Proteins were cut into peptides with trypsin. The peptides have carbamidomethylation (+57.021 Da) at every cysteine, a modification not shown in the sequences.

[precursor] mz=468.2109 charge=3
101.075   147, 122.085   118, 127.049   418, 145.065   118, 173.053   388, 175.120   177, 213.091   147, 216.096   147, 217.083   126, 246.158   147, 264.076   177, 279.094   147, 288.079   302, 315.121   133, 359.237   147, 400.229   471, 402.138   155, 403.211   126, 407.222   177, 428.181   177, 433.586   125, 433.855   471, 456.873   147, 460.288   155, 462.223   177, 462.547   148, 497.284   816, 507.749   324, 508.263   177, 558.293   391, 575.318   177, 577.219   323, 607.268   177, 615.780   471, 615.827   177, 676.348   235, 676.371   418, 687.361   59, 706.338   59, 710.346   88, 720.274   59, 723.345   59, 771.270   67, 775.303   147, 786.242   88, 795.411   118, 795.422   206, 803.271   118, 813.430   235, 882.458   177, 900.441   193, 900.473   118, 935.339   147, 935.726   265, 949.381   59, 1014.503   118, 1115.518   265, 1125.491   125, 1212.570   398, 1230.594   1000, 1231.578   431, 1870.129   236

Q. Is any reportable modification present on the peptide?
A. No, none to report.

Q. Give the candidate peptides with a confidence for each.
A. GDDTNSHTDTLAR - almost certain, 99%

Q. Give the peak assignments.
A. y1 at 175.120 | y2 at 246.158 | y3 at 359.237 | y4 at 460.288 | y5 at 575.318 | y6 at 676.371 | y7 at 813.430 | y7^2 at 407.222 | y8 at 900.441 | y9 at 1014.503 | y9^2 at 507.749 | y11 at 1230.594 | y11^2 at 615.780 | b2 at 173.053 | b3 at 288.079 | y5-17 at 558.293 | y7-18 at 795.411 | y8-18 at 882.458 | y11-18 at 1212.570 | y11-17^2 at 607.268 | precursor-17^3 at 462.547 | DT internal at 217.083

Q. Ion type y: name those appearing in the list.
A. y1, y2, y3, y4, y5, y6, y7, y8, y9 and y11.

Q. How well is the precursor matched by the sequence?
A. A theoretical m/z of 468.2113 puts the error at -0.8 ppm.

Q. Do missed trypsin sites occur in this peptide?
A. Zero.

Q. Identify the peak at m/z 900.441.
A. m/z 900.441 represents y8, namely the last 8 residues (SHTDTLAR), charge 1+.